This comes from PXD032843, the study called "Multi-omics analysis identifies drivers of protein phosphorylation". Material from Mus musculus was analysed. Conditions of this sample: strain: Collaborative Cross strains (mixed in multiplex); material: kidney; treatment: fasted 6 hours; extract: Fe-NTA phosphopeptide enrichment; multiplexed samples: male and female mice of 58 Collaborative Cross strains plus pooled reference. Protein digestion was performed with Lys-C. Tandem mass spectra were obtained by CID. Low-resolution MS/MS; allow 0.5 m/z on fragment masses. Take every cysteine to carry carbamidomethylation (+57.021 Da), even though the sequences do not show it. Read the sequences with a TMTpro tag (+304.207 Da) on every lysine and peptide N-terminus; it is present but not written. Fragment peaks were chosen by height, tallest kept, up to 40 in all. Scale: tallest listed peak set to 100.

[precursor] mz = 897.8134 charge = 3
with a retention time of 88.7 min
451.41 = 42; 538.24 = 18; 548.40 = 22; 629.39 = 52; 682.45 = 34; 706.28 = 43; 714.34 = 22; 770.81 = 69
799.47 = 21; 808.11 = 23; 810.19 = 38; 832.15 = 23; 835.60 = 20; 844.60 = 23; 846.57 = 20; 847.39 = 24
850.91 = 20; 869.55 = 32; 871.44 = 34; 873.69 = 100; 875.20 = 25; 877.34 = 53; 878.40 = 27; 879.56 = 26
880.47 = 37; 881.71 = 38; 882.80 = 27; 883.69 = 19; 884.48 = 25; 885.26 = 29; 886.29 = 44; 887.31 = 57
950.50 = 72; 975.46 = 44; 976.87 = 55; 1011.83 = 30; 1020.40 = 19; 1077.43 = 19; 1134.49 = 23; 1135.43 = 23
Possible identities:
1. GLNLDGTPALSTLGGFS(ph)PASK: highly likely, 90%
Modifications: phosphorylation on S17; Calculated mass: 2690.4177 Da; Precursor error: +0.2 ppm; Intensity explained: 28%; Species: Mus musculus; Residues the ladder does not order: G1-T7, P8-L13, P18-A19
Explained peaks: y5 = 873.69; b7 = 975.46; y4 = 706.28; y1 = 451.41; y14-H3PO4^2+ or y13^2+ = 810.19; b14^2+ = 808.11; y8 = 1134.49; a6 = 846.57; y6 = 1020.40; y7 or b19^2+ = 1077.43; y2 = 538.24